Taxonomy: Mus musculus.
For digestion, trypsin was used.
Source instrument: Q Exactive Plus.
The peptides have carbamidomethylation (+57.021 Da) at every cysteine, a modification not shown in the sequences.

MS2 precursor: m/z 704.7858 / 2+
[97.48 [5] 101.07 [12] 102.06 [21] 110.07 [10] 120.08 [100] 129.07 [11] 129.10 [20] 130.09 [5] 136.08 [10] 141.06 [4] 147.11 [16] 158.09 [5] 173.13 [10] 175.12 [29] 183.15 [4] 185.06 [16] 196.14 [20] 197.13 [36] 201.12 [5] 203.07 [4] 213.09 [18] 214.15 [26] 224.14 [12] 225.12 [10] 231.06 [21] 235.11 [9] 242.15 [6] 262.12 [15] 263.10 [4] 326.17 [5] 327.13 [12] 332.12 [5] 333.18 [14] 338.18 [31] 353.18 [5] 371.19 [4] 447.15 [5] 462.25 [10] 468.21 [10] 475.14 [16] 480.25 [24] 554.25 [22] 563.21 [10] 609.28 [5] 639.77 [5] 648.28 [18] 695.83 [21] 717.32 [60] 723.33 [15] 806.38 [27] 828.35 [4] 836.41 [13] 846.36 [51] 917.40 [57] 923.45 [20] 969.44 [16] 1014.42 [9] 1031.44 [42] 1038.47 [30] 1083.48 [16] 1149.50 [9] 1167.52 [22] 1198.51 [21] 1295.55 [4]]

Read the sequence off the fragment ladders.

Precursor at m/z 704.7858 and 2+, hence neutral mass 1407.557 Da.

Reading the y ions from the C-terminus, with water plus a proton (19.018) as the start:
y1 175.12: +156.10 = R
y2 338.18: +163.06 = Y
y4 554.25: +216.07 = perhaps D + T, or E + S (order unknown)
y5 717.32: +163.07 = Y
y6 846.36: +129.04 = E
y7 917.40: +71.04 = A
y8 1031.44: +114.04 = N
Mass difference, last y ion to MH+: 377.12 = a stretch that the mass alone does not identify

b-ion series, N-terminus onward, starting at 1.007 (a proton):
b2 231.06: +230.05 = a gap consistent with D + D
b 563.21: +332.15 = a stretch that the mass alone does not identify

From b 231.06, y 1031.44 and the neutral mass: 147.07 = F

Sequence with mass gaps: [gap 230.05]FNAEY[gap 216.07]YR.

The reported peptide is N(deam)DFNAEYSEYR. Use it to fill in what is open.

N(deam)D weighs 230.054, for the gap of 230.05.
SE weighs 216.075, for the gap of 216.07.
Peptide mass: 1407.558 Da (calculated).

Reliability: 98%
Peak assignments:
* 175.12 = y1
* 338.18 = y2
* 554.25 = y4
* 717.32 = y5
* 846.36 = y6
* 917.40 = y7
* 1031.44 = y8
* 231.06 = b2
* 563.21 = b5
* 158.09 = y1-NH3
* 828.35 = y6-H2O
* 1014.42 = y8-NH3
* 475.14 = b4-NH3
* 203.07 = a2
* 235.11 = int. DF-CO
* 262.12 = int. FN
* 263.10 = int. DF
* 102.06 = imm. E
* 120.08 = imm. F
* 136.08 = imm. Y